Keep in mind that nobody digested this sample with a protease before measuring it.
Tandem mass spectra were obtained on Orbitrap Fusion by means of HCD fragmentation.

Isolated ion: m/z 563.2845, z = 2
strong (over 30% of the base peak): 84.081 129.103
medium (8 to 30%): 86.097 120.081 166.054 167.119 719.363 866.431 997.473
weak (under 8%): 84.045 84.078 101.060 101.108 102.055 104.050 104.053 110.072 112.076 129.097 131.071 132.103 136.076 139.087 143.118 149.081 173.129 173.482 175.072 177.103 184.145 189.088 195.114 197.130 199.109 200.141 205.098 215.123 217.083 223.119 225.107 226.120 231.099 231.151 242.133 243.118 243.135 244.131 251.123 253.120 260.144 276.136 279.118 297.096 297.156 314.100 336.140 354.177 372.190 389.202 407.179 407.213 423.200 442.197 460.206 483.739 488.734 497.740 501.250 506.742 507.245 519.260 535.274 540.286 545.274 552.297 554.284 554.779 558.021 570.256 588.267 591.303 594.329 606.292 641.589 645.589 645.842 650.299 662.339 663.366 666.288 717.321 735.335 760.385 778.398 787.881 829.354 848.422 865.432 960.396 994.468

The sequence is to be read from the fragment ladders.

Precursor m/z 563.2845 at 2+ works out to 1124.554 Da neutral mass.

y series, reading in from the C-terminus, initial value water plus a proton (19.018):
y1 132.103: +113.085 = L/I
y? 591.303: +459.200 = an unread stretch
y? 662.339: +71.036 = A
y? 719.363: +57.024 = G
y? 866.431: +147.068 = F
y? 997.473: +131.042 = M
From the end of the y ladder to the whole peptide (MH+): 128.09 = K

The b-ion series, read from the N-terminus, with a start of 1.007 (one proton):
b2 260.144: +259.137 = a gap, perhaps K + M
b3 407.213: +147.069 = F
b? 535.274: +128.061 = a gap, perhaps Q, or A + G
b? 663.366: +128.092 = K
b? 778.398: +115.032 = D
b? 865.432: +87.034 = S
b? 994.468: +129.036 = E
(MH+ - H2O) less the final b ion: 113.08 = L/I

The match is the peptide KMFGAKDSEL. Its calculated mass is 1124.554 Da. Note that the steps do not separate L from I.

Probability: 99%
Fragment assignments: 84.045 = immonium E-H2O | 84.081 = immonium K-NH3 | 86.097 = immonium L/I | 101.108 = a1+ | 102.055 = immonium E | 104.053 = immonium M | 120.081 = immonium F | 132.103 = y1+ | 242.133 = b2-H2O+ | 243.118 = b2-NH3+ | 243.135 = y2-H2O+ | 260.144 = b2+ | 276.136 = int FGA | 336.140 = int MFG | 372.190 = int GAKD | 389.202 = b3-H2O+ | 407.179 = int MFGA | 407.213 = b3+ | 460.206 = int KDSE | 488.734 = b9-H2O++ | 497.740 = b9++ | 535.274 = b5+ | 554.284 = parent-H2O++ | 554.779 = parent-NH3++ | 591.303 = y5+ | 662.339 = y6+ | 663.366 = b6+ | 719.363 = y7+ | 760.385 = b7-H2O+ | 778.398 = b7+ | 848.422 = y8-H2O+ | 865.432 = b8+ | 866.431 = y8+ | 994.468 = b9+ | 997.473 = y9+
Probable second peptide in the scan: HLDGENYMM[Oxidation] [z=2] - 166.054 = y1+ | 297.096 = y2+ | 423.200 = b4+ | 666.288 = b6+ | 829.354 = b7+ | 960.396 = b8+